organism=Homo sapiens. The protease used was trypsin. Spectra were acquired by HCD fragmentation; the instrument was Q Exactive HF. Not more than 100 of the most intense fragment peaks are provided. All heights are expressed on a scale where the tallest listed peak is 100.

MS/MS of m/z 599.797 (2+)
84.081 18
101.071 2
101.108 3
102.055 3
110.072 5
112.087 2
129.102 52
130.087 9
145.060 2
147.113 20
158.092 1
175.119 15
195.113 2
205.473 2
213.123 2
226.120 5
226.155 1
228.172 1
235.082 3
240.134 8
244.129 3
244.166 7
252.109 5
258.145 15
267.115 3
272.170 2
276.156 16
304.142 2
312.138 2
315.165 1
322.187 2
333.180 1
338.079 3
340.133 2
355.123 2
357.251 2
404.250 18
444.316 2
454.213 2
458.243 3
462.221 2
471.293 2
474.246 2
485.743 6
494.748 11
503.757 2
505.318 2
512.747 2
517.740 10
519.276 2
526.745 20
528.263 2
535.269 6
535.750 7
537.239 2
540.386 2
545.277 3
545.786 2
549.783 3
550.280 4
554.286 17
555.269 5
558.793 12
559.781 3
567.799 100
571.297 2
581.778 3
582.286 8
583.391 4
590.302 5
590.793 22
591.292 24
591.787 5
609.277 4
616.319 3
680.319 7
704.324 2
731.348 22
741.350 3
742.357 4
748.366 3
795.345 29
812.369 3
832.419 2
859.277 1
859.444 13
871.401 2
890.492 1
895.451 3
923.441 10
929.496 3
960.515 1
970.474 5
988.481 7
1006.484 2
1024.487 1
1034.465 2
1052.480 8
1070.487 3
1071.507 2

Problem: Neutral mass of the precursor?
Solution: The calculation (m/z − 1.00728) × 2 returns 1197.579 Da.

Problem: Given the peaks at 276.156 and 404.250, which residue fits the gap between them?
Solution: Observed 128.094, residue mass 128.095, matched to lysine (K).

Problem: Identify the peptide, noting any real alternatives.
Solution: M(ox)RGTFADKEK [99%]

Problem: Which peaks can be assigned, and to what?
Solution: immonium K-NH3 = 84.081; immonium K = 101.108; immonium E = 102.055; immonium R-NH3 = 112.087; y1-H2O = 129.102; y1-NH3 = 130.087; y1 = 147.113; y2-H2O = 258.145; y2 = 276.156; b2 = 304.142; internal ADK = 315.165; y3 = 404.250; b9-H2O++ = 517.740; y4 = 519.276; b9++ = 526.745; prec-CH4SO++ = 567.799; prec-H2O++ = 590.793; prec-H2O++ isotope = 591.292; b5 = 609.277; b6-CH4SO = 616.319; b6 = 680.319; b7-CH4SO = 731.348; b7 = 795.345; b8-CH4SO = 859.444; y8 = 895.451; b8 = 923.441; b9-CH4SO = 988.481; a9 = 1024.487; b9-H2O = 1034.465; b9 = 1052.480

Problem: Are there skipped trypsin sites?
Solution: Count: 2. Location: after R2 and K8.

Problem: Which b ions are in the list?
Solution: b2, b5, b6, b7, b8 and b9.